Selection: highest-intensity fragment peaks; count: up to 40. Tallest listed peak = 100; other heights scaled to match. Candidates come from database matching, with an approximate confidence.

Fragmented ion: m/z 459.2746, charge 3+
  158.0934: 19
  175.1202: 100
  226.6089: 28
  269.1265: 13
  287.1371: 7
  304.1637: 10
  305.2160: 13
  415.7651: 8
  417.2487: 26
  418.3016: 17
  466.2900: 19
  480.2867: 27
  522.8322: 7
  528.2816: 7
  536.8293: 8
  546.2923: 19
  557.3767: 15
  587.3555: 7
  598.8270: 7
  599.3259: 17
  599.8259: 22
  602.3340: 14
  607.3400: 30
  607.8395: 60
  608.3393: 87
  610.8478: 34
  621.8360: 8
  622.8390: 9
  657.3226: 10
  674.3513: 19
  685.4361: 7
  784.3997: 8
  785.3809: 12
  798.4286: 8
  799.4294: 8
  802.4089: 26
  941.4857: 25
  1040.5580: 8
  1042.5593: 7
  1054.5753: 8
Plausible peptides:
  [TMTpro]-LRQQEIER | 99%
Molecular formula: C52[13C]7H103N17[15N]2O18
Precursor mass error: +8.4 ppm
Share of listed intensity explained: 49%
From protein: Protein Red (Ik, Q9Z1M8)
Protein positions: 84-91
Taxon: Mus musculus
Annotation:
158.09,y1-NH3
175.12,y1
287.14,y2-NH3
304.16,y2
305.22,intact tag
415.77,b4 2+
417.25,y3
418.30,b1
480.29,b5 2+
528.28,y4-H2O
536.83,b6 2+
546.29,y4
557.38,b2-NH3
657.32,y5-NH3
674.35,y5
685.44,b3-NH3
784.40,y6-H2O
785.38,y6-NH3
802.41,y6
941.49,y7-NH3

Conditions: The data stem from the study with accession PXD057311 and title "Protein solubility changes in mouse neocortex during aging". The sample was obtained from Mus musculus. enzyme=trypsin. Fragmentation by HCD; spectra measured on Orbitrap Exploris 480.